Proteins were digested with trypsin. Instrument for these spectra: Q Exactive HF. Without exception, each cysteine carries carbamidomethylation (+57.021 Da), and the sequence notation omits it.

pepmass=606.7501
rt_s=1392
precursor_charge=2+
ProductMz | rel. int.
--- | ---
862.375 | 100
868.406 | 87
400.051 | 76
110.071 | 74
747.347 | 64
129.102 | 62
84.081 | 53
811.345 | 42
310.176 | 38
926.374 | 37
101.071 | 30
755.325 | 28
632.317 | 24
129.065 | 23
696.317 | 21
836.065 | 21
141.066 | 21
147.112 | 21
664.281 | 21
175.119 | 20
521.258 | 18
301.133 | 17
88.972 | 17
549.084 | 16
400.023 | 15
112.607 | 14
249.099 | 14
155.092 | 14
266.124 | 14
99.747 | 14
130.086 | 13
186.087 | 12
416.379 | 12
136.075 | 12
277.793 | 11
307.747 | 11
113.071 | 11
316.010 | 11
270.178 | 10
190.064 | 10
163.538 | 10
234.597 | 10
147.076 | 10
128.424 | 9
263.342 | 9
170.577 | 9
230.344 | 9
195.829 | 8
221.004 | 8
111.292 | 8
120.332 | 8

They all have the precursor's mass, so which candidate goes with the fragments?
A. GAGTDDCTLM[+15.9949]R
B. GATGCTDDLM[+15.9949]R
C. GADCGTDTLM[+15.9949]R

A
Match counts for b and y ions: 6 for A, 3 for B and 2 for C.

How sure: firm
Assigned peaks: 175.12 (y1), 696.32 (y5), 811.35 (y6), 926.37 (y7), 129.07 (b2), 186.09 (b3), 632.32 (y5-CH4SO), 747.35 (y6-CH4SO), 862.38 (y7-CH4SO), 101.07 (a2)